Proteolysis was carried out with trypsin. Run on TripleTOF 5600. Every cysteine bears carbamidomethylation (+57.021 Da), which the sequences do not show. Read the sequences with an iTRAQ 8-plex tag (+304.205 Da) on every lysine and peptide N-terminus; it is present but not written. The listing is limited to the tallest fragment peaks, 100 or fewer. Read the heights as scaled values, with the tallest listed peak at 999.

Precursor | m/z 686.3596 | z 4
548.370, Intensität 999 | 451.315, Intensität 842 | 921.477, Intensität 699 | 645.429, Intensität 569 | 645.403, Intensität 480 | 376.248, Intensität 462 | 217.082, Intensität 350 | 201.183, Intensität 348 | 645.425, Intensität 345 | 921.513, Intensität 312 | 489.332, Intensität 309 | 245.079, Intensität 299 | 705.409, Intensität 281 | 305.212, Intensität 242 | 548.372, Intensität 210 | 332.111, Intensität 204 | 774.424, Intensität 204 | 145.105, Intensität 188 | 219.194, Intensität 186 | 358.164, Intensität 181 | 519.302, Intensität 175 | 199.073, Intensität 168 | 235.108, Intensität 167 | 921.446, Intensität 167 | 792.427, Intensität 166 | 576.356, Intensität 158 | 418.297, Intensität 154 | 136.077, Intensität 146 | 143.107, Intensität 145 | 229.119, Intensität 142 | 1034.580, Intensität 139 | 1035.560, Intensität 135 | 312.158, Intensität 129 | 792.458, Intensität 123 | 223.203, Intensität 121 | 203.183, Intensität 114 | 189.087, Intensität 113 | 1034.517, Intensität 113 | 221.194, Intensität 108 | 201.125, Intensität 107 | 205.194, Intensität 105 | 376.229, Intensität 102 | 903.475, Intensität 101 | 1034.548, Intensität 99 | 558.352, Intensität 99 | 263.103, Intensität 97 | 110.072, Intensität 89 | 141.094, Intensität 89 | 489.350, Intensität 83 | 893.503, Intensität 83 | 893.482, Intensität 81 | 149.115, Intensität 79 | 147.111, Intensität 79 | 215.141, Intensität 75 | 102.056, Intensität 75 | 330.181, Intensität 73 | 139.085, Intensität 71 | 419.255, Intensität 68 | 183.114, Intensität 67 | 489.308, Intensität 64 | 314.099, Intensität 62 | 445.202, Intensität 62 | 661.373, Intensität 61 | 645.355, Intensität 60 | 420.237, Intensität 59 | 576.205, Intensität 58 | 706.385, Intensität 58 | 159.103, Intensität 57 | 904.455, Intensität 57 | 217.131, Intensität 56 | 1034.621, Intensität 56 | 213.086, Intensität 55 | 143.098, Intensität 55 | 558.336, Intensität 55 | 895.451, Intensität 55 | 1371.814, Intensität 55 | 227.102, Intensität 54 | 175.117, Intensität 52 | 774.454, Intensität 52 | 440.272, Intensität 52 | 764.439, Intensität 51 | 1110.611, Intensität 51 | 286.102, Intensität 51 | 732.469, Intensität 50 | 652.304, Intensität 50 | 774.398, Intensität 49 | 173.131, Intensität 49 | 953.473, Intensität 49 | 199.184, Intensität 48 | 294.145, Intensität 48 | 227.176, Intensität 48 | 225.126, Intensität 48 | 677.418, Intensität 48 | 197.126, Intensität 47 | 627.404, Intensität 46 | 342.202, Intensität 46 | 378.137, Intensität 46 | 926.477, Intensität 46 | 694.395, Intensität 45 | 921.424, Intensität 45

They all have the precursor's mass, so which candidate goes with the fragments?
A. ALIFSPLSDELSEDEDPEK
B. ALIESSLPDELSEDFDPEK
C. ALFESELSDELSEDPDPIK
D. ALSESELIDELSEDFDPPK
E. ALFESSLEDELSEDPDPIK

D, i.e. ALSESELIDELSEDFDPPK. Number of matched b and y ions: 6 for A, 5 for B, 3 for C, 10 for D and 3 for E.

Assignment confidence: almost certain, 99%
What each peak is: 451.315 y1 | 921.477 b6 | 376.248 b1 | 645.425 y3 | 489.332 b2 | 705.409 b4 | 305.212 cleaved tag | 548.372 y2 | 332.111 internal SED | 774.424 b5-H2O | 792.427 b5 | 576.356 b3 | 1034.580 b7 | 903.475 b6-H2O | 558.352 b3-H2O | 893.482 a6 | 102.056 E immonium | 314.099 internal SED-H2O | 764.439 a5 | 342.202 internal LID